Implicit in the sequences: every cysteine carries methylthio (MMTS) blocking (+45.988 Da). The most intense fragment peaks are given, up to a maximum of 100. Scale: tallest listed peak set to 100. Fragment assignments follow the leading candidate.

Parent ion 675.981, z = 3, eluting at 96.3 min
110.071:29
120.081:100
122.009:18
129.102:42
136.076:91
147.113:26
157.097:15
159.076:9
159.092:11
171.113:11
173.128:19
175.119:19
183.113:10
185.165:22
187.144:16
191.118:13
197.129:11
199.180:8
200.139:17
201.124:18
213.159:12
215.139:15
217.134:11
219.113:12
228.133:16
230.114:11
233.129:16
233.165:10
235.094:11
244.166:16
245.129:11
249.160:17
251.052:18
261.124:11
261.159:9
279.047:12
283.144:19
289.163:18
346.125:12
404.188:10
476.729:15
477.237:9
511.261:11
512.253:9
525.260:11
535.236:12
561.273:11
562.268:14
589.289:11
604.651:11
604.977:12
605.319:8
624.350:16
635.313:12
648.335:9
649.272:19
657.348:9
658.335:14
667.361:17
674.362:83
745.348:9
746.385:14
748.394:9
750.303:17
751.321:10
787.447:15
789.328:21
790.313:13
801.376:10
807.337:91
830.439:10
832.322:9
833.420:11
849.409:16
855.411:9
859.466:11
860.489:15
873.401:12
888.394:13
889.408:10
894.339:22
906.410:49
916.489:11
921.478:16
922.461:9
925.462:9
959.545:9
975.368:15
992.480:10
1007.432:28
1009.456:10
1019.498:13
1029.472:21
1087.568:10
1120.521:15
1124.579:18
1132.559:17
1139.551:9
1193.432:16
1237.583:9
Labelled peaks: 175.12 y1 +R; 289.16 y2 +N; 404.19 y3 +D; 535.24 y4 +M; 649.27 y5 +N; 807.34 y7 +GT; 906.41 y8 +V; 1019.50 y9 +L; 1132.56 y10 +L; 745.35 b6; 894.34 b7 +C; 1007.43 b8 +L; 1120.52 b9 +L; 789.33 y7-H2O; 790.31 y7-NH3; 888.39 y8-H2O; 249.16 a2; 136.08 immonium Y
Possible sequences:
1. YLQQPDCLLVGTNMDNR (0.99)
Modifications: only the fixed ones | Formula: C84H136N24O28S3 | Explained intensity: 28% | Taxon: Rattus norvegicus

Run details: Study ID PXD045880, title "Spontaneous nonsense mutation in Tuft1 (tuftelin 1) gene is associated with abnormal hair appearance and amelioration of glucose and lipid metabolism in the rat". The specimen is from Rattus norvegicus. enzyme=trypsin. Fragment spectra were generated by HCD and measured on Orbitrap Exploris 480.